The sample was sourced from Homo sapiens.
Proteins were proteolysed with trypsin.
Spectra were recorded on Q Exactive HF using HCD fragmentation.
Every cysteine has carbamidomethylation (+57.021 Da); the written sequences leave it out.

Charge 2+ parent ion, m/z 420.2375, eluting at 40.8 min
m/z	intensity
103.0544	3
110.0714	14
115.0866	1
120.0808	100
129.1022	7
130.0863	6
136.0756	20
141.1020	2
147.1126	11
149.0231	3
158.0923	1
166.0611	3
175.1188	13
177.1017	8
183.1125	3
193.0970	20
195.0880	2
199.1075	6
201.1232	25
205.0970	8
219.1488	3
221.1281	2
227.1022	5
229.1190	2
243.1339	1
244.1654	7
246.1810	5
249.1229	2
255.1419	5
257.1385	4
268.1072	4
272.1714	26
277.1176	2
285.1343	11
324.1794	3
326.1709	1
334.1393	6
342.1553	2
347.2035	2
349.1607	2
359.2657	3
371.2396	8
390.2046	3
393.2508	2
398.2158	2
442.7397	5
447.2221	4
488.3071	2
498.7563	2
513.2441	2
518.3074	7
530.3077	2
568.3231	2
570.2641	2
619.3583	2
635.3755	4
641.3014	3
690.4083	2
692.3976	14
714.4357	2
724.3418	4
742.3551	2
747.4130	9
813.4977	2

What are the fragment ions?
120.0808 is immonium F, 692.3976 is y6, 147.1126 is y1, 205.0970 is b2, 177.1017 is a2, 129.1022 is y1-H2O, 334.1393 is internal GFE, 130.0863 is y1-NH3, 246.1810 is y2, 447.2221 is internal GFEL, 635.3755 is y5, 359.2657 is y3, 390.2046 is internal FEL, 488.3071 is y4

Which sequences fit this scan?
FGFELVK (0.99)

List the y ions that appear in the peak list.
y1, y2, y3, y4, y5 and y6.

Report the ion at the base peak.
m/z 120.0808 is labelled immonium F, which refers to the immonium ion of phenylalanine.